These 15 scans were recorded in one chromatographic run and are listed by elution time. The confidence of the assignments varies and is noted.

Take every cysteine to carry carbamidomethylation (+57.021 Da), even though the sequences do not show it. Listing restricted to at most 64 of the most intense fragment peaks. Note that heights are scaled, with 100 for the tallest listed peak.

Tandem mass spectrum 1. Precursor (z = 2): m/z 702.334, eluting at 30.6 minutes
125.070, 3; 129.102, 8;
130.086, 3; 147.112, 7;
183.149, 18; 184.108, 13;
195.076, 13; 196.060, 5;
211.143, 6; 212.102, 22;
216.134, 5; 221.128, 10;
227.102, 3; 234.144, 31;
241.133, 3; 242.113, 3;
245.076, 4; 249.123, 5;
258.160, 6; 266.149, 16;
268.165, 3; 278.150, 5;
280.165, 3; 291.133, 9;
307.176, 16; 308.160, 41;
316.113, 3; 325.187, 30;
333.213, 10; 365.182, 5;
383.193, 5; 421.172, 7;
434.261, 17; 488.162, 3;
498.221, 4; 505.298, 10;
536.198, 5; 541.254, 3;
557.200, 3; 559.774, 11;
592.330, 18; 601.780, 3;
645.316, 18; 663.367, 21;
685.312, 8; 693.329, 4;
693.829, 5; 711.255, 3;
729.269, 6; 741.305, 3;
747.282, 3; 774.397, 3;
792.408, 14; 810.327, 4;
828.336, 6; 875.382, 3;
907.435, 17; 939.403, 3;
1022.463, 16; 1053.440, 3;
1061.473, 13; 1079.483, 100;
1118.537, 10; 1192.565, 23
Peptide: NPLGDDEASATVSK [almost certain, 99%]
Elemental formula: C57H94N16O25
Theoretical neutral mass: 1402.6576 Da
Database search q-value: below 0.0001
Taxon: Homo sapiens
Annotated peaks: {"y1-H2O": 129.102, "y1-NH3": 130.086, "y1": 147.112, "int. PL-CO": 183.149, "a2": 184.108, "b2-NH3": 195.076, "int. PL": 211.143, "b2": 212.102, "y2-H2O": 216.134, "y2": 234.144, "int. DE": 245.076, "int. PLG": 268.165, "b3-H2O": 307.176, "b3-NH3": 308.160, "int. DEA": 316.113, "b3": 325.187, "y3": 333.213, "b4-NH3": 365.182, "int. PLGD": 383.193, "y4": 434.261, "int. PLGDD": 498.221, "y5": 505.298, "y6": 592.330, "y13++": 645.316, "y7": 663.367, "precursor-H2O++": 693.329, "precursor-NH3++": 693.829, "b7": 741.305, "y8-H2O": 774.397, "y8": 792.408, "y9": 907.435, "y10": 1022.463, "b11-H2O": 1053.440, "y11-H2O": 1061.473, "y11": 1079.483, "y12": 1192.565}

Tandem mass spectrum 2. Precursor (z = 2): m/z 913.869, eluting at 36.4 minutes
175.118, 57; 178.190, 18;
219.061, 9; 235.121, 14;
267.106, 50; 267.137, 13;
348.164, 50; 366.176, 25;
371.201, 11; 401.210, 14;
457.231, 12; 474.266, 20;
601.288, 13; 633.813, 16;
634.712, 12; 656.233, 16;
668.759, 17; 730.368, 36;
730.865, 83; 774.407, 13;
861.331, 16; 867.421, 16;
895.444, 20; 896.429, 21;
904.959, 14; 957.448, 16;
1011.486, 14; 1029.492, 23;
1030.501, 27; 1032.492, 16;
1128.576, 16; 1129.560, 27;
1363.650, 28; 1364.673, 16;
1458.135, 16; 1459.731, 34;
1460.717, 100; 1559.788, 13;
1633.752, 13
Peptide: no reliable match

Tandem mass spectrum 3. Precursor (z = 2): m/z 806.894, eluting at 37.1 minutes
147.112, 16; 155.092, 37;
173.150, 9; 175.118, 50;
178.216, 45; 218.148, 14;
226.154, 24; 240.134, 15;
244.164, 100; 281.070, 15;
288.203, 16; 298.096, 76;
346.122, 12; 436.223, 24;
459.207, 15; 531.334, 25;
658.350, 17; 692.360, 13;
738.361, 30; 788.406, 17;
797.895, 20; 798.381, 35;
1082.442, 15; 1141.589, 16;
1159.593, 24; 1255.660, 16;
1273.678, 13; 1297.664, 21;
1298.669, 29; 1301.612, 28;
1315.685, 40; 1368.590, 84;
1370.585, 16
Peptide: HCPSEGSVLDSLRR [highly likely, 90%]
Elemental formula: C65H109N23O23S
Theoretical neutral mass: 1611.7787 Da
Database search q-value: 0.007
Taxon: Homo sapiens
Annotated peaks: {"y1": 175.118, "b2": 298.096, "y4": 531.334, "y12++": 658.350, "y13++": 738.361, "precursor-H2O++": 797.895, "precursor-NH3++": 798.381, "b10": 1082.442, "y12-H2O": 1297.664, "y12-NH3": 1298.669, "y12": 1315.685}

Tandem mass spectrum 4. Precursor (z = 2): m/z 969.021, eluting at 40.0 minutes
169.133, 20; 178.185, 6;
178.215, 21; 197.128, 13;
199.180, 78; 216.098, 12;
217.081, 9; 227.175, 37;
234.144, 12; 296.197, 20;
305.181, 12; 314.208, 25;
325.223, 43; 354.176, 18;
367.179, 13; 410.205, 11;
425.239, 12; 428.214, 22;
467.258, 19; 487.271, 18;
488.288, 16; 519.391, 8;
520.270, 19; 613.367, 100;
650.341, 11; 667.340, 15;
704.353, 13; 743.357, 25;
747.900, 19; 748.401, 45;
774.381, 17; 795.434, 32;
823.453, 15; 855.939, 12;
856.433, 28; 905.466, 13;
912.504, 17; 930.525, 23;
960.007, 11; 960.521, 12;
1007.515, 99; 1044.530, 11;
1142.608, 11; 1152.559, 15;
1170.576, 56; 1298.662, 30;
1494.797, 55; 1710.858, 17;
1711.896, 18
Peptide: IISEPVKYPDKFSQASK [almost certain, 99%]
Elemental formula: C89H141N21O27
Theoretical neutral mass: 1936.0306 Da
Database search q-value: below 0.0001
Taxon: Homo sapiens
Annotated peaks: {"int. PV-CO": 169.133, "int. PV": 197.128, "a2": 199.180, "int. SQ": 216.098, "int. SE": 217.081, "b2": 227.175, "y2": 234.144, "b3-H2O": 296.197, "y3": 305.181, "b3": 314.208, "int. PVK": 325.223, "b4-H2O": 425.239, "int. PVKY": 488.288, "y5": 520.270, "y6": 667.340, "y13++": 747.900, "y7": 795.434, "y15++": 855.939, "b8": 930.525, "precursor-H2O++": 960.007, "y9": 1007.515, "b10": 1142.608, "y10-H2O": 1152.559, "y10": 1170.576, "y11": 1298.662, "y13": 1494.797, "y15": 1710.858}

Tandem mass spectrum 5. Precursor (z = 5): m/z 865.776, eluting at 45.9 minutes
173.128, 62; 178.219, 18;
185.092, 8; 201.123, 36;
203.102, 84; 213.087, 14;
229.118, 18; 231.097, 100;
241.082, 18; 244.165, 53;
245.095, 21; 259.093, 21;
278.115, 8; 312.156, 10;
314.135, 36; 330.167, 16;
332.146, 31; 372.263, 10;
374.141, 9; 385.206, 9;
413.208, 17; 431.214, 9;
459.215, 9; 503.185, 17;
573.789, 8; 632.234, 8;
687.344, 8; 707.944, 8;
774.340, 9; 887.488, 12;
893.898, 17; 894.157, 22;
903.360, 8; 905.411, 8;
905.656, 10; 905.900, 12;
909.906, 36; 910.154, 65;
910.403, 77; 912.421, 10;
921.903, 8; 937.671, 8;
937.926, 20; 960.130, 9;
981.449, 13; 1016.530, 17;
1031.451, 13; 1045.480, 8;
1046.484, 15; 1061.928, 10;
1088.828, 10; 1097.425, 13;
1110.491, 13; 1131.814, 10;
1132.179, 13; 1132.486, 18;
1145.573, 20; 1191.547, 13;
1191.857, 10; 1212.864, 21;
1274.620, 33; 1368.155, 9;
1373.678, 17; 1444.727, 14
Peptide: no reliable match

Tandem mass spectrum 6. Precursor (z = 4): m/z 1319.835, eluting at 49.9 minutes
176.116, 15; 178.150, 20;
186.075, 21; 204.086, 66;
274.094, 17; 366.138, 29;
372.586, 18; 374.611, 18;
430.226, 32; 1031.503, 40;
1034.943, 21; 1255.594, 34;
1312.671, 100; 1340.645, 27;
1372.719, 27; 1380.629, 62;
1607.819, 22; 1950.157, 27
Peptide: no confident match

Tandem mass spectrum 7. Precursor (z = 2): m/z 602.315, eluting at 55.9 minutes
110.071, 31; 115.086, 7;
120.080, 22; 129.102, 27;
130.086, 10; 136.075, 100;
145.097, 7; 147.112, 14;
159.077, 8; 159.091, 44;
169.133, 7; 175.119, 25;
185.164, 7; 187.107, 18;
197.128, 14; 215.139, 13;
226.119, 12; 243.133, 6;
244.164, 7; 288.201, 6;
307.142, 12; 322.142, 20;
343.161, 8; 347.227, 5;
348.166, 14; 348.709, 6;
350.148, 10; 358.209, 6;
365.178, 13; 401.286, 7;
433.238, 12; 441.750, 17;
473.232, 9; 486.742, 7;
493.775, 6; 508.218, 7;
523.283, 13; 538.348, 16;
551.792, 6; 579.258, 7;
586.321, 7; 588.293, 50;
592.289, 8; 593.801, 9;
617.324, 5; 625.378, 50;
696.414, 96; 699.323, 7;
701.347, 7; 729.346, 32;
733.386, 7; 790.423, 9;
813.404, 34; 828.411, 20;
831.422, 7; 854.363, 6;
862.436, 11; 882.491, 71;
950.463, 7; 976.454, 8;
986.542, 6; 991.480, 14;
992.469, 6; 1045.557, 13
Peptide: TGYWASHLLR [almost certain, 99%]
Elemental formula: C56H82N16O14
Theoretical neutral mass: 1202.6196 Da
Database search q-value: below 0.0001
Taxon: Homo sapiens
Annotated peaks: {"immonium H": 110.071, "immonium Y": 136.075, "b2": 159.077, "immonium W": 159.091, "y1": 175.119, "y2": 288.201, "b3": 322.142, "y6++": 348.709, "int. YW": 350.148, "y3": 401.286, "y7-NH3++": 433.238, "y7++": 441.750, "b4": 508.218, "y8++": 523.283, "y4": 538.348, "y9++": 551.792, "b5": 579.258, "precursor-NH3++": 593.801, "y5": 625.378, "y6": 696.414, "y7": 882.491, "y8": 1045.557}

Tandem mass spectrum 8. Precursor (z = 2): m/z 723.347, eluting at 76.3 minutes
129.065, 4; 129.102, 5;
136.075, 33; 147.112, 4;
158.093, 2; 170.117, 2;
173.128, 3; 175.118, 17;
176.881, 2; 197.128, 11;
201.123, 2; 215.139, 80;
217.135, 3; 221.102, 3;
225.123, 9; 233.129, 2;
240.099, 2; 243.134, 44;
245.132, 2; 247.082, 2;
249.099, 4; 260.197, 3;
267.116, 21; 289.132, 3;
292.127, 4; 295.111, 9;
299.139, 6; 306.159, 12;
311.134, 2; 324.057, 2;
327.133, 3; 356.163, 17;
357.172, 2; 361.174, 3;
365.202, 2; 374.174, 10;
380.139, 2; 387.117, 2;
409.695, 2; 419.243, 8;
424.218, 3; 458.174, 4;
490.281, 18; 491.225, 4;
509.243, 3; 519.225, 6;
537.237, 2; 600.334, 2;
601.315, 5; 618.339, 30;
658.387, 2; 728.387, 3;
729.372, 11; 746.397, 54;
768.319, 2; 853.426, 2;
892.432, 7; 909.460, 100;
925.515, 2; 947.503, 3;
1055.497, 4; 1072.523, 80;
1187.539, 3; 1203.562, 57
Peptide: EIMYYQQALMR [almost certain, 99%]
Elemental formula: C64H100N16O18S2
Theoretical neutral mass: 1444.6843 Da
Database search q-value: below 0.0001
Taxon: Homo sapiens
Annotated peaks: {"immonium Y": 136.075, "y1-NH3": 158.093, "y1": 175.118, "a2": 215.139, "int. IM-CO": 217.135, "b2-H2O": 225.123, "b2": 243.134, "int. IM": 245.132, "int. MY-CO": 267.116, "y2-NH3": 289.132, "int. YQ": 292.127, "int. MY": 295.111, "int. YY-CO": 299.139, "y2": 306.159, "int. YY": 327.133, "b3-H2O": 356.163, "b3": 374.174, "y3": 419.243, "int. MYY": 458.174, "y4": 490.281, "int. YQQA": 491.225, "a4": 509.243, "b4-H2O": 519.225, "b4": 537.237, "y5-NH3": 601.315, "y5": 618.339, "y6-NH3": 729.372, "y6": 746.397, "y7-NH3": 892.432, "y7": 909.460, "y8-NH3": 1055.497, "y8": 1072.523, "y9": 1203.562}

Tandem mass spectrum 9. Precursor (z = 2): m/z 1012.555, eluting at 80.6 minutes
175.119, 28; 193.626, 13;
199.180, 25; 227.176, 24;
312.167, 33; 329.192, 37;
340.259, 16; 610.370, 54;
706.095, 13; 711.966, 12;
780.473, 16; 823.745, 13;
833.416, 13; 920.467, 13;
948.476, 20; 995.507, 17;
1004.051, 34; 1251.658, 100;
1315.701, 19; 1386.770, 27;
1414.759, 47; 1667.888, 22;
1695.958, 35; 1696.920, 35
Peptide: ILIYNRPNMEAVPLAPGR [highly likely, 90%]
Elemental formula: C91H150N26O24S
Theoretical neutral mass: 2023.1037 Da
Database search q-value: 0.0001
Taxon: Homo sapiens
Annotated peaks: {"y1": 175.119, "a2": 199.180, "b2": 227.176, "y3-NH3": 312.167, "y3": 329.192, "b3": 340.259, "y6": 610.370, "y8": 780.473, "precursor-NH3++": 1004.051, "y12": 1251.658, "b11": 1315.701, "a12": 1386.770, "b12": 1414.759, "b15": 1695.958}

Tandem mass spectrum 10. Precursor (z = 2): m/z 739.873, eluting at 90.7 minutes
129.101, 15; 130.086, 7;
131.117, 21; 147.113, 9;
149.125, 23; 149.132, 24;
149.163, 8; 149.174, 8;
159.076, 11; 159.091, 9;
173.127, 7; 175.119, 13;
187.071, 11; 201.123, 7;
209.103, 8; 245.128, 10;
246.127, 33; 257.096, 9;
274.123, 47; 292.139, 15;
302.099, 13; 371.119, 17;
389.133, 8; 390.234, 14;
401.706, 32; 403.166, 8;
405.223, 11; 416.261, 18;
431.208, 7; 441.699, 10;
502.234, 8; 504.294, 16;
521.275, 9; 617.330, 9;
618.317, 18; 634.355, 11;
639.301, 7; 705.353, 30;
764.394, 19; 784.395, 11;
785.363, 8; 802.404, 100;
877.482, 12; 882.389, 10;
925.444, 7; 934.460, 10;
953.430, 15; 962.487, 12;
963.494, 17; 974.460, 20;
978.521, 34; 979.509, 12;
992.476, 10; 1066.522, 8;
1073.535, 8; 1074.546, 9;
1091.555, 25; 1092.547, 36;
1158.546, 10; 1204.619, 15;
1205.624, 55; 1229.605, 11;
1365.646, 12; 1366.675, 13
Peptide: no reliable match

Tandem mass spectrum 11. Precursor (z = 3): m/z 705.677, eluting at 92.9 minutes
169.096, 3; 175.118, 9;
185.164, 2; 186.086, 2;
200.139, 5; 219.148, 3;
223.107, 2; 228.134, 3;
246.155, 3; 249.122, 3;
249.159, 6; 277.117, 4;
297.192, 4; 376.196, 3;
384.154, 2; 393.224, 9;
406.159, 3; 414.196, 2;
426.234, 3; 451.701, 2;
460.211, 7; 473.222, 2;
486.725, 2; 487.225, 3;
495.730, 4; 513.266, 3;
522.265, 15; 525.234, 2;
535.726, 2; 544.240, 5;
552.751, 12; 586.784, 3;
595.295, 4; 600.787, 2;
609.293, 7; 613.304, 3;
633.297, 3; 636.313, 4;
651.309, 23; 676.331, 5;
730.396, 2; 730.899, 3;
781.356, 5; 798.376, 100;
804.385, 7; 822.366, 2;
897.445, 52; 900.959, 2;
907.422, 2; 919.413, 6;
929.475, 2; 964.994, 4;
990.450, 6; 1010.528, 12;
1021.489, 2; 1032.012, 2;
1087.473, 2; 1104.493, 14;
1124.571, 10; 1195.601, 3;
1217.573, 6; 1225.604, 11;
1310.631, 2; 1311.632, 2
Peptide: unidentified

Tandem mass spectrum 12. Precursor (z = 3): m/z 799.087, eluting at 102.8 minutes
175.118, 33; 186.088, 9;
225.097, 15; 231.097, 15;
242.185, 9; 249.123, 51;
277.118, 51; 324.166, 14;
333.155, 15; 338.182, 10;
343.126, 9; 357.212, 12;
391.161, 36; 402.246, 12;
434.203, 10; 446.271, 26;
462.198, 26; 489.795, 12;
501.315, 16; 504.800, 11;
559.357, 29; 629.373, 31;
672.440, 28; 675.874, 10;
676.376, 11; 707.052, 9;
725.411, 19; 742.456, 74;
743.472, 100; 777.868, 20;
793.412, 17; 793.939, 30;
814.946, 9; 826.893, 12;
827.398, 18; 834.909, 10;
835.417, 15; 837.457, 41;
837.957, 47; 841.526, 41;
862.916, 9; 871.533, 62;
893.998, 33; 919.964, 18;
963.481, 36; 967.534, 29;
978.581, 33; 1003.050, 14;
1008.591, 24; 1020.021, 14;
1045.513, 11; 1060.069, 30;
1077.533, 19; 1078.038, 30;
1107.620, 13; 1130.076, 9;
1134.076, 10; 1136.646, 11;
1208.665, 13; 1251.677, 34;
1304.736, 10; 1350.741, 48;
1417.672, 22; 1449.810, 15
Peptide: KLDLSGLTDDETEHVLQVVQR [almost certain, 99%]
Elemental formula: C102H171N29O37
Theoretical neutral mass: 2394.2391 Da
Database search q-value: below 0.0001
Taxon: Homo sapiens
Annotated peaks: {"y1": 175.118, "b2": 242.185, "b3": 357.212, "y3": 402.246, "y8++": 489.795, "y4": 501.315, "y5": 629.373, "y6": 742.456, "b14++": 777.868, "precursor-NH3+++": 793.412, "b15++": 827.398, "y14++": 834.909, "y14++ isotope": 835.417, "y7": 841.526, "y16++": 919.964, "y17++": 963.481, "y8": 978.581, "y18++": 1020.021, "y19++": 1077.533, "y19++ isotope": 1078.038, "y9": 1107.620, "y20++": 1134.076, "y10": 1208.665, "b13": 1417.672}

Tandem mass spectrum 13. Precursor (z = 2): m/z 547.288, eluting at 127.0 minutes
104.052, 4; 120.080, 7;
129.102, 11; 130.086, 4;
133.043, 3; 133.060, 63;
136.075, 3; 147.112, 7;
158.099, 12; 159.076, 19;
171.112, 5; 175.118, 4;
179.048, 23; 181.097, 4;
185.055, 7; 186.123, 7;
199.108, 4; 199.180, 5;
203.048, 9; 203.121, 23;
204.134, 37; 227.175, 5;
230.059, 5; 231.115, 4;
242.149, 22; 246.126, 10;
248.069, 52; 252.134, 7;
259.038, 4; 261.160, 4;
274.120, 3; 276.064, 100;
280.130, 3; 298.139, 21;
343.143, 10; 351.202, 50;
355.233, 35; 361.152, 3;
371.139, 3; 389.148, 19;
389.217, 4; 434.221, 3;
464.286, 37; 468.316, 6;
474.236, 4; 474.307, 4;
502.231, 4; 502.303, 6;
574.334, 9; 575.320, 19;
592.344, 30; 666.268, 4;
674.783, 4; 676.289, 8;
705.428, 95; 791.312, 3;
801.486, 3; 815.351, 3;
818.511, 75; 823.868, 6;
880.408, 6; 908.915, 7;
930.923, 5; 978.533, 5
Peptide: CLDAFLNLK [more likely than not, 80%]
Annotated peaks: {"immonium F": 120.080, "y1-H2O": 129.102, "y1-NH3": 130.086, "a1": 133.043, "y1": 147.112, "a2": 246.126, "b2": 274.120, "a3": 361.152, "b3-H2O": 371.139, "b3": 389.148, "y6": 705.428}

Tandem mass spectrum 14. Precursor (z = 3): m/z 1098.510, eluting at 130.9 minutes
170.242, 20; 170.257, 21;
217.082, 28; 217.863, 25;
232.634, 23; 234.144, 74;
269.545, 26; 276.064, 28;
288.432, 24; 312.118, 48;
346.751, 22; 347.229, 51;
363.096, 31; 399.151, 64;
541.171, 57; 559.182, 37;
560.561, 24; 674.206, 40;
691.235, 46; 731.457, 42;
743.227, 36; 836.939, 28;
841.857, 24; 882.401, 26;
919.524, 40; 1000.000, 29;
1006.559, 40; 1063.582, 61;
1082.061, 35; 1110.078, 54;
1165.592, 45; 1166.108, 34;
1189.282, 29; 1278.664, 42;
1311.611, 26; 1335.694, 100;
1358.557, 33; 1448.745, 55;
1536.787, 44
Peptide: no peptide assigned

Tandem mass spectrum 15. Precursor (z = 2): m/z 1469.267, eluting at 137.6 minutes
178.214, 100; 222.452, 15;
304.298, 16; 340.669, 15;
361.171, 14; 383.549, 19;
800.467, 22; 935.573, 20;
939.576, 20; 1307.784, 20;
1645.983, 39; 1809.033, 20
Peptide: MAVDQDWPSVYPVAAPFKPSAVPLPVR [about even, 60%]
Annotated peaks: {"y9": 935.573, "y12": 1307.784, "y16": 1645.983, "y17": 1809.033}

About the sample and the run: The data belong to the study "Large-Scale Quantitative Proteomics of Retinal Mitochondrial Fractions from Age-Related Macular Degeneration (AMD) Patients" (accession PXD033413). The analysed material came from Homo sapiens. The sample: material: retinal pigment epithelium, organelle-enriched fraction; clinical group: early AMD (Minnesota Grading System stage 2). Proteolysis: trypsin. Data were collected on Orbitrap Fusion Lumos.